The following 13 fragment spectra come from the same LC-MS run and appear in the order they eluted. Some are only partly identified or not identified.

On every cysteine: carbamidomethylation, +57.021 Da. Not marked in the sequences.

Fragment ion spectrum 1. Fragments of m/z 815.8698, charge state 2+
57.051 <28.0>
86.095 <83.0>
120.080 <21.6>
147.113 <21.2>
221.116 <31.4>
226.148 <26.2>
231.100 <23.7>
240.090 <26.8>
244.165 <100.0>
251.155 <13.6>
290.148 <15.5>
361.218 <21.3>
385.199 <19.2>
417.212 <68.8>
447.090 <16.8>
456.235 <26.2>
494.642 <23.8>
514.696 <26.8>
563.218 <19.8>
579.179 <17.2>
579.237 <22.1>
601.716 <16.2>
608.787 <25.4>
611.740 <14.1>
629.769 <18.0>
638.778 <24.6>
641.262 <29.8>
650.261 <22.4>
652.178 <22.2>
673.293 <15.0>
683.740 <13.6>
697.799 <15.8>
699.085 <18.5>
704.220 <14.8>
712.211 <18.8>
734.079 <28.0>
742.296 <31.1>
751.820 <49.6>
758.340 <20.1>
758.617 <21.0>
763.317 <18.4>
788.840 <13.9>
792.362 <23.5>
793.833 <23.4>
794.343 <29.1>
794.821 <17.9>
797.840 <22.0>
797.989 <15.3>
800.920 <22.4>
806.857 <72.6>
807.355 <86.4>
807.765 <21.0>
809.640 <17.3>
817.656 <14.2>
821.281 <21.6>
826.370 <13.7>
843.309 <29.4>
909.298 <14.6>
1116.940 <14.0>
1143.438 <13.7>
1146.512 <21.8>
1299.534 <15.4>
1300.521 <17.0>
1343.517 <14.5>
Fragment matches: 147.113 y1 +K, 244.165 y2 +P, 1143.438 y10, 1299.534 y12 +GV, 650.261 y12^2+, 843.309 b8, 456.235 y4-18, 563.218 y10-18^2+, 641.262 y12-18^2+, 697.799 y13-18^2+, 806.857 p-18^2+, 807.355 p-17^2+, 86.095 imm(L/I), 120.080 imm(F)
Best hit: FAIGVDSDQSVTEPK with a calcium ion in place of two protons (+37.947 Da); the site is not settled - 0.25; or none of these - 0.75

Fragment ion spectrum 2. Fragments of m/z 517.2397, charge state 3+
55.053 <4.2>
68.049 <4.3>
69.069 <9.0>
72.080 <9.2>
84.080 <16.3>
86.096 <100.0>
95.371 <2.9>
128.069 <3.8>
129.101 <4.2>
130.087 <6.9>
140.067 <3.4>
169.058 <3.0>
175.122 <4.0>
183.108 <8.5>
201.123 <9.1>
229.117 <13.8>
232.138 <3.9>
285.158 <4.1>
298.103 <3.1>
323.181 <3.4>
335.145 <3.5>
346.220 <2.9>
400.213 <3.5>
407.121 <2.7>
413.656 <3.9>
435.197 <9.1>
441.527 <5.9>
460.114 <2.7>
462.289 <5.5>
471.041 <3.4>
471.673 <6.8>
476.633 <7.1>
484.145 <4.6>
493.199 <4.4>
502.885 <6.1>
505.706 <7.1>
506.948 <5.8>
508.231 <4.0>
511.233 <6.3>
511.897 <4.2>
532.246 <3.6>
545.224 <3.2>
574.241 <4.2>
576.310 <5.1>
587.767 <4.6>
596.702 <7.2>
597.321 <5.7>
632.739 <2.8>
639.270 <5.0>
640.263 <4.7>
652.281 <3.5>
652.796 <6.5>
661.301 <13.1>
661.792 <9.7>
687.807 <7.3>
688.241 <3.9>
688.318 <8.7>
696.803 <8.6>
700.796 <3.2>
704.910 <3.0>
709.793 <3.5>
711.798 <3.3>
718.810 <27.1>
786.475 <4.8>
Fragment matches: none
Best hit: no peptide assigned

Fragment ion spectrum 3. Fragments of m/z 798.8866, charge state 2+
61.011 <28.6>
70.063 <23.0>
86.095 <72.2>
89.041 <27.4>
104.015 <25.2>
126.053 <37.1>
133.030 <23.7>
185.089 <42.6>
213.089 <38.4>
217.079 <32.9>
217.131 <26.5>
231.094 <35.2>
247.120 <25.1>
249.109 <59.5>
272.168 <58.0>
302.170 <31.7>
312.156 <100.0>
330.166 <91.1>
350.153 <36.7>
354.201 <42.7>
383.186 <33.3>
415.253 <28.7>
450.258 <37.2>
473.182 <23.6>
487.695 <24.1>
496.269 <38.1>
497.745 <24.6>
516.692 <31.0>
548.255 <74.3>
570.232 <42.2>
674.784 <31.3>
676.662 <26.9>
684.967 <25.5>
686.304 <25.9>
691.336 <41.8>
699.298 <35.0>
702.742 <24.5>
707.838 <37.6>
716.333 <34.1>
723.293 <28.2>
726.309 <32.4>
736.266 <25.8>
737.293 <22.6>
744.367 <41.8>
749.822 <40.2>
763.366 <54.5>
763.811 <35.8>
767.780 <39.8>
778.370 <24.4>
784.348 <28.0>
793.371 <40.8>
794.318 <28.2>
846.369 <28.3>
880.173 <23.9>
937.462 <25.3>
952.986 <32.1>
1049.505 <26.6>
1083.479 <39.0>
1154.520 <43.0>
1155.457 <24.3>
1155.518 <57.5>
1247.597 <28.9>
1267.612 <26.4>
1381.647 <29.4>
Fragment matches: 249.109 y2 +TE, 350.153 y3 +T, 548.255 y5 +PT, 1083.479 y10, 1154.520 y11 +A, 1267.612 y12 +I, 217.079 b2 +ES, 330.166 b3 +I, 1049.505 b10, 1247.597 b12 +PT, 231.094 y2-18, 312.156 b3-18, 496.269 b5-18, 302.170 a3, 70.063 imm(P), 86.095 imm(L/I), 1155.518 y11 M+1
Best hit: ESIIAGDIEVPTTTE, carrying a sodium ion in place of a proton (+21.982 Da) at an undetermined site - 0.90
Organism: Haloferax mediterranei

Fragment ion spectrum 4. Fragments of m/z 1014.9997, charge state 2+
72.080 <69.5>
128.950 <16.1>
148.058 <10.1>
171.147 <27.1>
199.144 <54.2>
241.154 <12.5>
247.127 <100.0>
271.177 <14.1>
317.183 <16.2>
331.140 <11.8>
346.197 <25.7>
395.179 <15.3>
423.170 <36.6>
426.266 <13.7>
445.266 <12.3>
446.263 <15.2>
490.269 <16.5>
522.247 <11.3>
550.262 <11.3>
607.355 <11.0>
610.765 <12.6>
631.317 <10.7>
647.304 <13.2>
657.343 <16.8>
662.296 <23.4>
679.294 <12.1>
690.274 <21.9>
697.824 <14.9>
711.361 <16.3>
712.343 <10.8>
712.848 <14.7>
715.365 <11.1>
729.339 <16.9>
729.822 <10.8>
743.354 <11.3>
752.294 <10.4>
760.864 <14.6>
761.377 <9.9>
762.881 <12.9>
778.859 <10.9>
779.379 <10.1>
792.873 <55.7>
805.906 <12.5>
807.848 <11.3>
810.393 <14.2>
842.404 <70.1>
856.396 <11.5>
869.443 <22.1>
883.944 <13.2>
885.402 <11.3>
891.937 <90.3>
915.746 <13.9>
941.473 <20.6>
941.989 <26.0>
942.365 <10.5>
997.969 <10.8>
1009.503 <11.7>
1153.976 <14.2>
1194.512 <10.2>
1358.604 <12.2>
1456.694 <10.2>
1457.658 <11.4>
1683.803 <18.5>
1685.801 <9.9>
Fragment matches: none
Best hit: unassigned

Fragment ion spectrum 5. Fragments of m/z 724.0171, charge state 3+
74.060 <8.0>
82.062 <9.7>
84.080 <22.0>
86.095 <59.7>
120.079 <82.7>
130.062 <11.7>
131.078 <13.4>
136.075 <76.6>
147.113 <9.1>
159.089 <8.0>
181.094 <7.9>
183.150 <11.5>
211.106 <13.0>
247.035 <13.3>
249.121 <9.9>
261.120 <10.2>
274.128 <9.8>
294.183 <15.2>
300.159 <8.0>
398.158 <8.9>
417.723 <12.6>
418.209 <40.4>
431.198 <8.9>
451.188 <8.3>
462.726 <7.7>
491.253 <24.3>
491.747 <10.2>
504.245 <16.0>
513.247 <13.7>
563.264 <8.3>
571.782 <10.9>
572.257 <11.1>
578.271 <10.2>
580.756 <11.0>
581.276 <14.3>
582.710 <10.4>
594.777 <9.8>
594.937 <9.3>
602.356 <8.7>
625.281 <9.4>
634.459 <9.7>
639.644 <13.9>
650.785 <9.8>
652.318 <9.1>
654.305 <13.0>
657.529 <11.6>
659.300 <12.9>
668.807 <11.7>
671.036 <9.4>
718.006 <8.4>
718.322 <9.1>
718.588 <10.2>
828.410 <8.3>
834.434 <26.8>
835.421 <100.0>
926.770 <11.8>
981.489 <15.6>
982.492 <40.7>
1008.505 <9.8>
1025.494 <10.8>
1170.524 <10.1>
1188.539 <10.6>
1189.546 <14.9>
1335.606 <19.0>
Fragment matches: 147.113 y1 +K, 74.060 y1^2+, 294.183 y2 +F, 625.281 y5 +SN(+0.98)E, 835.421 y7 +PL, 418.209 y7^2+, 982.492 y8 +F, 491.747 y8^2+, 652.318 b6, 462.726 b10^2+, 1025.494 b11 +T, 513.247 b11^2+, 1188.539 b12 +Y, 594.777 b12^2+, 1335.606 b13 +F, 261.120 y4-17^2+, 504.245 b11-18^2+, 1170.524 b12-18, 659.300 b13-18^2+, 718.006 p-18^3+, 84.080 imm(K-17), 86.095 imm(L/I), 120.079 imm(F), 136.075 imm(Y), 1189.546 b12 M+1
Best hit: LSWHAGGTGGTYFPLSN(+0.98)EFK - 0.80; or none of these - 0.20

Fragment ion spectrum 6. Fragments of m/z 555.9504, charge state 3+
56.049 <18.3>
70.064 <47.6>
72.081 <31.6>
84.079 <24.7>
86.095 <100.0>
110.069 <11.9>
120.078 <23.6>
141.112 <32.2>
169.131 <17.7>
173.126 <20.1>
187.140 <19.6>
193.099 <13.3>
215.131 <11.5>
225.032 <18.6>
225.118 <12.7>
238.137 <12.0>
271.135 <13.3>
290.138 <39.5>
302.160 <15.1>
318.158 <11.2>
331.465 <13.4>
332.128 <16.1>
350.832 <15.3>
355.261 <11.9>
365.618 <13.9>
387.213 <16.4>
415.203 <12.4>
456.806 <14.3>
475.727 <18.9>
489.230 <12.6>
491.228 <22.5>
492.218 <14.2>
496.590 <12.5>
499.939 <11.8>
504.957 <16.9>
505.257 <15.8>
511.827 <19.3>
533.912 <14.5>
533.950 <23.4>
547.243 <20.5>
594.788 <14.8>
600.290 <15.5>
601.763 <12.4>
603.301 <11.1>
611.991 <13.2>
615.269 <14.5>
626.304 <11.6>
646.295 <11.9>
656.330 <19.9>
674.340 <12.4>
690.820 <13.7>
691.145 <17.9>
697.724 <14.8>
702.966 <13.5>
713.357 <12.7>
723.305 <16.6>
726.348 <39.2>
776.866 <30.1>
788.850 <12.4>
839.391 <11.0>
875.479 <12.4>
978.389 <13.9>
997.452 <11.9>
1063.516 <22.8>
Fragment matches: none
Best hit: not identified

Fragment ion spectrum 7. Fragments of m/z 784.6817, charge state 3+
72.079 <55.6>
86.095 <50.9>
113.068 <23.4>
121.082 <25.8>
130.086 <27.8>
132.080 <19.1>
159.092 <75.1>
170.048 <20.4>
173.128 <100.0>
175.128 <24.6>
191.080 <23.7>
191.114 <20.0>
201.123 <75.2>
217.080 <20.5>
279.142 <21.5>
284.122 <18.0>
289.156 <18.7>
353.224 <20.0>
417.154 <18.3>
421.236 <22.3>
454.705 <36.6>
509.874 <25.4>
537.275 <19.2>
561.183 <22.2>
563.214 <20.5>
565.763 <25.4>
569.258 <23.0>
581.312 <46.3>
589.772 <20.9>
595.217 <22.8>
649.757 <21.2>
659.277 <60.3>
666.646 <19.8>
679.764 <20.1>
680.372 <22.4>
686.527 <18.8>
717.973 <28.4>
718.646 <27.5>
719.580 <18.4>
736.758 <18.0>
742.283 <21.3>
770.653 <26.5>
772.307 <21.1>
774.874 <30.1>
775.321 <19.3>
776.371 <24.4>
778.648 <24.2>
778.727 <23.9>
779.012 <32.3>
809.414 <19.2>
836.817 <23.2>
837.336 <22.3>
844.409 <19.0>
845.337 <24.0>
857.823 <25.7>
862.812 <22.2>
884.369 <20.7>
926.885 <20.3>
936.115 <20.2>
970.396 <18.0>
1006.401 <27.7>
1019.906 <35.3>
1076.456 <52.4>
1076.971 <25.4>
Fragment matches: 581.312 y5, 680.372 y6 +V, 809.414 y7 +E, 926.885 y16^2+, 1019.906 y18^2+ +DA, 1076.456 y19^2+ +L, 717.973 y19^3+, 201.123 b2 +SL, 173.128 a2, 72.079 imm(V), 86.095 imm(L/I)
Best hit: SLLDAAAVEFEDEDEVSVYGR plus a calcium ion in place of two protons (+37.947 Da), site not determined - 0.35; or none of these - 0.65

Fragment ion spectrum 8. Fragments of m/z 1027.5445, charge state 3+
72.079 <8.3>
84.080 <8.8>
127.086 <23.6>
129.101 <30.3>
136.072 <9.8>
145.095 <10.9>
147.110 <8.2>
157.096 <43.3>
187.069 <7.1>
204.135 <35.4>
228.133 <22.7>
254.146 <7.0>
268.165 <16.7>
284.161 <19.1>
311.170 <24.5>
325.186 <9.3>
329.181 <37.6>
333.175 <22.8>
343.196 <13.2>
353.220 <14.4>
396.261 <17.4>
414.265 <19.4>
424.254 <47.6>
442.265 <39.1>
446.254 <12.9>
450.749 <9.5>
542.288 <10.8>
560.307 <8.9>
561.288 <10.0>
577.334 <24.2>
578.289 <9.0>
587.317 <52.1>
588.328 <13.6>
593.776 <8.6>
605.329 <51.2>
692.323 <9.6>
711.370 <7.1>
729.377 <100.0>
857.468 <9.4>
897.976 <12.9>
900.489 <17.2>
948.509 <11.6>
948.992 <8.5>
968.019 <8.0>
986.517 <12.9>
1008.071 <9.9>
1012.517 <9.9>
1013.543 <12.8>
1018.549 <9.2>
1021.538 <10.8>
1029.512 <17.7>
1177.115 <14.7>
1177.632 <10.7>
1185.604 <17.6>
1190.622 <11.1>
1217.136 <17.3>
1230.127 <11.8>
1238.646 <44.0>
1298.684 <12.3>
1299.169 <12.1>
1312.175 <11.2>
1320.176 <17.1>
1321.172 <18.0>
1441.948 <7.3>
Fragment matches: 147.110 y1 +K, 204.135 y2 +G, 333.175 y3 +E, 446.254 y4 +L, 561.288 y5 +D, 729.377 y7 +PA, 900.489 y8 +K(+43.01), 450.749 y8^2+, 1029.512 y9 +E, 1185.604 y11 +GV, 1018.549 y19^2+, 1238.646 y23^2+, 1320.176 y24^2+ +Y, 157.096 b2 +GV, 228.133 b3 +A, 329.181 b4 +T, 442.265 b5 +L, 605.329 b6 +Y, 897.976 b17^2+, 948.509 b18^2+ +T, 711.370 y7-18, 1230.127 y23-17^2+, 311.170 b4-18, 424.254 b5-18, 587.317 b6-18, 968.019 b19-18^2+, 129.101 a2, 577.334 a6, 1021.538 p-18^3+, 187.069 internal AD, 578.289 internal PETIH, 72.079 imm(V), 84.080 imm(K-17)
Best hit: GVATLYPETIHIVTLADTGVEK(+43.01)PADLEGK - 0.80; or none of these - 0.20

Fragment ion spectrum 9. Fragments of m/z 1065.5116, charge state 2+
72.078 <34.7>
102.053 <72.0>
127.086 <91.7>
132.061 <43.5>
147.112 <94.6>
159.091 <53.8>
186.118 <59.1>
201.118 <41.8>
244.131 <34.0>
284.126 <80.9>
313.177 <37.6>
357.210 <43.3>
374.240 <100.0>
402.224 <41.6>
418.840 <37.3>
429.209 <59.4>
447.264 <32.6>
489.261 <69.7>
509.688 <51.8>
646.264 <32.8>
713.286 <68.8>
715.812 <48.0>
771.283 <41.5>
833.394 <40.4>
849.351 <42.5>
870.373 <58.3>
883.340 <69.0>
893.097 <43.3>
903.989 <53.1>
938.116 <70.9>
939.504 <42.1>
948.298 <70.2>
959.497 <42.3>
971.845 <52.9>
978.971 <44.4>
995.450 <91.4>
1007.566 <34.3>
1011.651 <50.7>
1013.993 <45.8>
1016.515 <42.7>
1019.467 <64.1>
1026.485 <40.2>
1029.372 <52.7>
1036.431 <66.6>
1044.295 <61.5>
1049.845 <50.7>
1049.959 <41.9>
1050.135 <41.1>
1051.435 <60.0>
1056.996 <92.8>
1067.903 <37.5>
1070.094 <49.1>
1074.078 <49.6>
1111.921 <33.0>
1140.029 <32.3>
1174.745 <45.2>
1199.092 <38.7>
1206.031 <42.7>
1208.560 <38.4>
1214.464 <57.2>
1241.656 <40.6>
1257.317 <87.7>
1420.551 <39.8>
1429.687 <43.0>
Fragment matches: 147.112 y1 +K, 374.240 y3 +NL, 489.261 y4 +D, 1026.485 y8, 429.209 b4, 357.210 y3-17, 1056.996 p-17^2+, 159.091 imm(W)
Best hit: VNNTFDSVLNTVWEDNLK + a sodium ion in place of a proton (+21.982 Da) (site open) - 0.40; or none of these - 0.60

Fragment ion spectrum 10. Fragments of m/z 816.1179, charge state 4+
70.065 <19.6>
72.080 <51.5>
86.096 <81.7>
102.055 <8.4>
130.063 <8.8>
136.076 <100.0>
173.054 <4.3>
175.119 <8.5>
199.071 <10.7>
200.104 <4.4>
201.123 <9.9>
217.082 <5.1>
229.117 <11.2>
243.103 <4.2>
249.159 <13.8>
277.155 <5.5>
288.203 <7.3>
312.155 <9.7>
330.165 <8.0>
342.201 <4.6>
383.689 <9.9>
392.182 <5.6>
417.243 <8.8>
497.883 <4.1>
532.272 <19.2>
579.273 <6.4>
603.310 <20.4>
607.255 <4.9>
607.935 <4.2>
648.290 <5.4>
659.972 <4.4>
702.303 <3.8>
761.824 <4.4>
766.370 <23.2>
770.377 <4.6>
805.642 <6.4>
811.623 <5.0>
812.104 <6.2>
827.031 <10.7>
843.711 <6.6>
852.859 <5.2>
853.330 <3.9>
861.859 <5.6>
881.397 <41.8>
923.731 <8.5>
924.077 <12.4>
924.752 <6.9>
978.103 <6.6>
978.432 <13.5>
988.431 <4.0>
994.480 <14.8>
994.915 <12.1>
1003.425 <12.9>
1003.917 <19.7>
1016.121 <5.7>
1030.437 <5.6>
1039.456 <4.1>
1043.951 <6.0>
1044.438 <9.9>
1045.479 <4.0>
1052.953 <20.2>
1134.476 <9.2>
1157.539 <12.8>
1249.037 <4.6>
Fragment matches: 175.119 y1 +R, 288.203 y2 +L, 417.243 y3 +E, 532.272 y4 +D, 603.310 y5 +A, 766.370 y6 +Y, 383.689 y6^2+, 881.397 y7 +D, 994.480 y8 +L, 1157.539 y9 +Y, 579.273 y9^2+, 770.377 y12^2+ +PWV, 923.731 y23^3+, 978.103 y24^3+ +Y, 217.082 b2 +ES, 330.165 b3 +L, 761.824 b13^2+, 861.859 b15^2+ +EA, 1003.425 b17^2+ +PW, 1052.953 b18^2+ +V, 1134.476 b19^2+ +Y, 199.071 b2-18, 312.155 b3-18, 852.859 b15-18^2+, 853.330 b15-17^2+, 994.915 b17-17^2+, 1043.951 b18-18^2+, 1044.438 b18-17^2+, 102.055 a1, 811.623 p-18^4+, 200.104 internal QA, 201.123 internal SL, 229.117 internal LD, 249.159 internal LY-28, 277.155 internal LY, 392.182 internal YLD, 70.065 imm(P), 72.080 imm(V), 86.096 imm(L/I), 136.076 imm(Y), 978.432 y24^3+ M+1
Best hit: ESLYNQANQIAHDEAPWVYLDYADELR with a calcium ion in place of two protons (+37.947 Da) (unlocalised) - 0.90
Organism: Haloferax mediterranei

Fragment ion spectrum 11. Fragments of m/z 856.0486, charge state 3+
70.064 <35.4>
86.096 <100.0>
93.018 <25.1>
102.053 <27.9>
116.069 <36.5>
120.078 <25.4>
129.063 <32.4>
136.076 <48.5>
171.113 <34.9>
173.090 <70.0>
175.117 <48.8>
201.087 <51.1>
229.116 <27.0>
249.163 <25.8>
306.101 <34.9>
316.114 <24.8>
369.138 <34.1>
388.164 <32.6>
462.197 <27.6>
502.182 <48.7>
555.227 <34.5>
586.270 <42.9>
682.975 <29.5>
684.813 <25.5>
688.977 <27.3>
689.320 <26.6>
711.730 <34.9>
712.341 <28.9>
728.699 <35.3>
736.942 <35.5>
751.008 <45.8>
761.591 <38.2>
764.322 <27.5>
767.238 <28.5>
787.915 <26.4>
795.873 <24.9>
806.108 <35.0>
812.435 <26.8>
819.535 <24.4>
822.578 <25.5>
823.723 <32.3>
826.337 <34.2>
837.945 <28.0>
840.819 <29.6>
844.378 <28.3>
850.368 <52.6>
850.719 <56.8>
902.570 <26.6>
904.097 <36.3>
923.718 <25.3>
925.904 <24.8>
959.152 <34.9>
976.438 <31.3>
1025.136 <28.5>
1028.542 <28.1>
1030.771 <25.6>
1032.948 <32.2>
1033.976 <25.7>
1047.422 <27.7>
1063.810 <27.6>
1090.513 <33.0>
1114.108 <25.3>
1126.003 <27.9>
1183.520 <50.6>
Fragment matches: none
Best hit: unassigned

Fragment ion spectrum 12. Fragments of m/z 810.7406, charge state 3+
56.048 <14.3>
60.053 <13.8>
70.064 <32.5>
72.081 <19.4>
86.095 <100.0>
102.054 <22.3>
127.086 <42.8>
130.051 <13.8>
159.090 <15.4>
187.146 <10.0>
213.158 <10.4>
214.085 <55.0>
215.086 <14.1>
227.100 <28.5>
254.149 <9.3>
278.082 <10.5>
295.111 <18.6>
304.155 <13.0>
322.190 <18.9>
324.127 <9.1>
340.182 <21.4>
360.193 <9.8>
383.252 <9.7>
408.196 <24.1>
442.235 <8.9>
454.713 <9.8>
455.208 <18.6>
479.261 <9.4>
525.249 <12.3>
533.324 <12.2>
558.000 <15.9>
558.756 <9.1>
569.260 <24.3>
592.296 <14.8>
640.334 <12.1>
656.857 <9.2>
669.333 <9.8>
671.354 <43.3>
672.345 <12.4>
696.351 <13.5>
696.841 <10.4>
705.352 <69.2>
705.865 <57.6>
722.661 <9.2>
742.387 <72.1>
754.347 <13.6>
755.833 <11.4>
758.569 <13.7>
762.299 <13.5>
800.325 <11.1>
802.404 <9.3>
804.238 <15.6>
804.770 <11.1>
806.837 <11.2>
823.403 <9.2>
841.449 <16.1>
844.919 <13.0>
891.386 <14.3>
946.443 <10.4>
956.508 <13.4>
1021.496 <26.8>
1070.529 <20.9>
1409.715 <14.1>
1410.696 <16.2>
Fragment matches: 322.190 y2 +FR, 671.354 y5 +SYV, 742.387 y6 +A, 841.449 y7 +V, 1070.529 y9 +DN, 1409.715 y12 +PEL, 705.352 y12^2+, 295.111 b2 +FM(+15.99), 408.196 b3 +L, 454.713 b7^2+, 1021.496 b8 +L, 844.919 b14^2+, 696.351 y12-18^2+, 696.841 y12-17^2+, 891.386 b7-17, 213.158 internal LV, 360.193 internal M(+15.99)LV, 569.260 internal PELDN, 70.064 imm(P), 72.081 imm(V), 86.095 imm(L/I), 102.054 imm(E)
Best hit: FM(+15.99)LVDDK(+43.01)LPELDNVASYVFR - 0.40; or none of these - 0.60

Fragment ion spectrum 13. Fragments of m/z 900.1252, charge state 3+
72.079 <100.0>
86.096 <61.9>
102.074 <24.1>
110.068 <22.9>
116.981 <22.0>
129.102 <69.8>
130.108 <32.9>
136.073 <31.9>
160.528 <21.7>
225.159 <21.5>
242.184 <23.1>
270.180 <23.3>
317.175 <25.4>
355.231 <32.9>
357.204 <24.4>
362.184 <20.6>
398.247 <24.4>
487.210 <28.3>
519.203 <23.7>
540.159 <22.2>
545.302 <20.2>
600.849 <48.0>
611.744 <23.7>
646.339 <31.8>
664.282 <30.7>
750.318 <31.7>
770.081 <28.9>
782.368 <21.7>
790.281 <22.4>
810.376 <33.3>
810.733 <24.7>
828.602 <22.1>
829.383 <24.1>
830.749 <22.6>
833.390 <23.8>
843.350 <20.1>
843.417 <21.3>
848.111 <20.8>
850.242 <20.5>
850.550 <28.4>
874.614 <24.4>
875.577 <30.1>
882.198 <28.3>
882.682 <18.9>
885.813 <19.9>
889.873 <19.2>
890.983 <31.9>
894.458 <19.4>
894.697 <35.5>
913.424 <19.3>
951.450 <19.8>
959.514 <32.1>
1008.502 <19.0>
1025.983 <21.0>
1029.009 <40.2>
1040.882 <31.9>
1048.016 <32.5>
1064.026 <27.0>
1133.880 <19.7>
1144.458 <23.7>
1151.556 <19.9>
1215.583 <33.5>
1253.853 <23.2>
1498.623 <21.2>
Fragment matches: 545.302 y4, 959.514 y8, 600.849 y10^2+ +LK, 1029.009 y17^2+, 843.417 y21^3+, 270.180 b3 +IGV, 398.247 y3-18, 810.376 b7-18, 242.184 a3, 72.079 imm(V), 86.096 imm(L/I), 136.073 imm(Y)
Best hit: IGVQEDWGAYIEDLKAEITEQLR and a sodium ion in place of a proton (+21.982 Da), position not fixed by the fragments - 0.40; or none of these - 0.60

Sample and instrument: The sample derives from Haloferax mediterranei ATCC 33500. Sample conditions: strain: R-4 (ATCC 33500); material: membrane fraction (detergent micelles); genotype: wild type; treatment: anaerobic with 50 mM nitrate (denitrifying); time: 6 days anaerobic incubation; medium: 20% salt water with 0.5% yeast extract; extract: Triton X-100 solubilised membrane proteins; method: reversed-phase peptide LC, positive ESI QTOF, Auto MS/MS. Digestion of the proteins employed trypsin. The technique used to fragment the peptides was CID.